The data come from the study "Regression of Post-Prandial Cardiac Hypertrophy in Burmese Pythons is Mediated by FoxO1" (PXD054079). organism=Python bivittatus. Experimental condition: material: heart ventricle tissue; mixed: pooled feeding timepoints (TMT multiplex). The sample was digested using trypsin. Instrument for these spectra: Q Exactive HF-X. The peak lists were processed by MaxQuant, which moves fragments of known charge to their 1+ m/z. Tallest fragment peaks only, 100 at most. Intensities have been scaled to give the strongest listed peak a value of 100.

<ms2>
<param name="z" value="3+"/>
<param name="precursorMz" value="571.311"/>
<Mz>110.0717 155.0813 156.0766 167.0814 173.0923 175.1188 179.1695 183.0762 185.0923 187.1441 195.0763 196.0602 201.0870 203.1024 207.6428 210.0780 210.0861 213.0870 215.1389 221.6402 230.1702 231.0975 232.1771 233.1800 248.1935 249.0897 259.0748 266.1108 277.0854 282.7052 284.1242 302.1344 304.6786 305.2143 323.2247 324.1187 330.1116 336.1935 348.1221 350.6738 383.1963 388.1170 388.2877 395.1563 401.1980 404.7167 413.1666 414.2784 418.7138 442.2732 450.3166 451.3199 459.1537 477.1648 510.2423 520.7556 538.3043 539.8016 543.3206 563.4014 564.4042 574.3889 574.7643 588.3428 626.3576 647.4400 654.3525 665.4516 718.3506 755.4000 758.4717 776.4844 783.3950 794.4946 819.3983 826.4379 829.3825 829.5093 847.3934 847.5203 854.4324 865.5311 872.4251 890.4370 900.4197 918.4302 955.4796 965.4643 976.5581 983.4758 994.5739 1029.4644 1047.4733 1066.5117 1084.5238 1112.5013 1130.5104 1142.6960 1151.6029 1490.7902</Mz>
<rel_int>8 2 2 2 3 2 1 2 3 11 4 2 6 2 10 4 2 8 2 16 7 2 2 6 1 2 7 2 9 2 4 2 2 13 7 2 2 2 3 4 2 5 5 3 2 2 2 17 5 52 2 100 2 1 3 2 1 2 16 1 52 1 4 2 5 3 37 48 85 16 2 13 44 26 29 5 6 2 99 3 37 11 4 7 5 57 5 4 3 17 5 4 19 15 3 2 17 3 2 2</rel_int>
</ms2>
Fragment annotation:
mz,ion
451.3199,y_1
847.3934,b_4
718.3506,b_3
918.4302,b_5
442.2732,b_1
564.4042,y_2
665.4516,y_3
783.3950,b_4-CH4SO
854.4324,b_5-CH4SO
654.3525,b_3-CH4SO
819.3983,a_4
794.4946,y_4
1047.4733,b_6
1130.5104,b_7-H2O
414.2784,a_1
983.4758,b_6-CH4SO
543.3206,a_2
221.6402,b_1²⁺
305.2143,whole tag
776.4844,y_4-H2O
865.5311,y_5
187.1441,internal-TL-CO
277.0854,internal-EM[Oxidation]
110.0717,immonium H
213.0870,internal-ET-H2O
259.0748,internal-EM[Oxidation]-H2O
890.4370,a_5
829.3825,b_4-H2O
201.0870,internal-EA
900.4197,b_5-H2O
994.5739,y_6
574.7643,b_7²⁺
1029.4644,b_6-H2O
284.1242,internal-AET-H2O
350.6738,b_3-H2O²⁺
348.1221,internal-M[Oxidation]EA
847.5203,y_5-H2O
1084.5238,b_7-CH4SO
647.4400,y_3-H2O
976.5581,y_6-H2O
173.0923,internal-EA-CO
302.1344,internal-AET
330.1116,internal-M[Oxidation]EA-H2O
215.1389,internal-TL
282.7052,y_2²⁺
249.0897,internal-EM[Oxidation]-CO
183.0762,internal-EA-H2O
231.0975,internal-ET
203.1024,internal-ET-CO
477.1648,internal-EM[Oxidation]EA
Plausible peptides:
1. [TMTpro]-HEM[Oxidation]EAETLK[TMTpro] (0.99)
Calculated mass: 1710.9108 Da | From protein: THUMP domain-containing protein 3 (THUMPD3, A0A9F2R525) | Species: Python bivittatus | Precursor neutral mass: 1710.911 Da | Order taken from the database: E2-M3